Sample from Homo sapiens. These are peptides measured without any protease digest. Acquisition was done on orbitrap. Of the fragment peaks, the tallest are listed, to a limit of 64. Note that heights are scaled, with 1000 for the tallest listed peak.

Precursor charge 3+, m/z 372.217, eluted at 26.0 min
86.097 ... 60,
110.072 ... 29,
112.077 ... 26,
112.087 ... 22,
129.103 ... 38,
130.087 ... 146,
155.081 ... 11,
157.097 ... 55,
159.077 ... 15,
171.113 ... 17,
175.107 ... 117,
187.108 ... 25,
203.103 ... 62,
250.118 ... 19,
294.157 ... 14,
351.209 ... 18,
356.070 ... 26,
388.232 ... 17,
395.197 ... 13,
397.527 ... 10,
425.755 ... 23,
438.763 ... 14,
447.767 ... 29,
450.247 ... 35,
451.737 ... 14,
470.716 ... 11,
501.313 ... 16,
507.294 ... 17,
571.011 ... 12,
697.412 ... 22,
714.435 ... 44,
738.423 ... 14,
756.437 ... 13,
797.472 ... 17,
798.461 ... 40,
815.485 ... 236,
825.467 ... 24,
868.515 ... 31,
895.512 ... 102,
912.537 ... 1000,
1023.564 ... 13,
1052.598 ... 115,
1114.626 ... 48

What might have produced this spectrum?
TTPTGRIVNR 99%

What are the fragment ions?
912.537: y8
815.485: y7
175.107: a2
895.512: y8-NH3
203.103: b2
86.097: imm L/I
1114.626: precursor
714.435: y6
798.461: y7-NH3
447.767: y8-H2O^2
112.087: imm R-NH3
697.412: y6-NH3
797.472: y7-H2O
507.294: y9^2
388.232: y3
501.313: y4
159.077: int. TG

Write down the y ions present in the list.
y3, y4, y6, y7, y8 and y9.

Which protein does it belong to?
ATP-binding cassette sub-family C member 2 (ABCC2, Q92887), residues 1074 to 1083.